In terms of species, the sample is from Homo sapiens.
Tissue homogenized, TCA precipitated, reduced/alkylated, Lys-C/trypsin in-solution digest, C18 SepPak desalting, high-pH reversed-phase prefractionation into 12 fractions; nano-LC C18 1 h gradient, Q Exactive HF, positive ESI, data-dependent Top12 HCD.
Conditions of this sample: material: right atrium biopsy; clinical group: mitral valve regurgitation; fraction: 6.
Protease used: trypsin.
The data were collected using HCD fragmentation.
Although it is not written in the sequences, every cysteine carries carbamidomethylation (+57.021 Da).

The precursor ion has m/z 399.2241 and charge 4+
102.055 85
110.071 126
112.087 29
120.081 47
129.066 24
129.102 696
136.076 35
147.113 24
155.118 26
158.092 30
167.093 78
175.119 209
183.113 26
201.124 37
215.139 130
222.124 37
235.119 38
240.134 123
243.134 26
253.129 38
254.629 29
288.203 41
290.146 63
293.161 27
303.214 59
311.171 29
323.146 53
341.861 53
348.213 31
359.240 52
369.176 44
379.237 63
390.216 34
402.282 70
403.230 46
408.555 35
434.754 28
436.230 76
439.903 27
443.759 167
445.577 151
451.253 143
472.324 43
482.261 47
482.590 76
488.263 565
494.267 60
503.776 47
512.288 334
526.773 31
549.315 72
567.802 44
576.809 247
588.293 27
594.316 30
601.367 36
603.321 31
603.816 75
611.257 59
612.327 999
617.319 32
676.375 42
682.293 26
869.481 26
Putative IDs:
* LEKAEHERELALR: secure, 99%
Chemical formula: C68H116N22O22; Monoisotopic mass: 1592.8635 Da; Precursor mass error: +2.4 ppm; Matched intensity: 53%; Cleavages seen: 12 of 12; Measured neutral mass: 1592.867 Da
Labelled peaks:
175.119,y1
288.203,y2
359.240,y3
472.324,y4
601.367,y5
379.237,y6²⁺
443.759,y7²⁺
512.288,y8²⁺
341.861,y8³⁺
576.809,y9²⁺
612.327,y10²⁺
408.555,y10³⁺
676.375,y11²⁺
451.253,y11³⁺
494.267,y12³⁺
243.134,b2
436.230,b11³⁺
158.092,y1-NH3
869.481,y7-NH3
434.754,y7-H2O²⁺
503.776,y8-NH3²⁺
567.802,y9-H2O²⁺
603.321,y10-H2O²⁺
603.816,y10-NH3²⁺
215.139,a2
102.055,E immonium
110.071,H immonium
112.087,R-NH3 immonium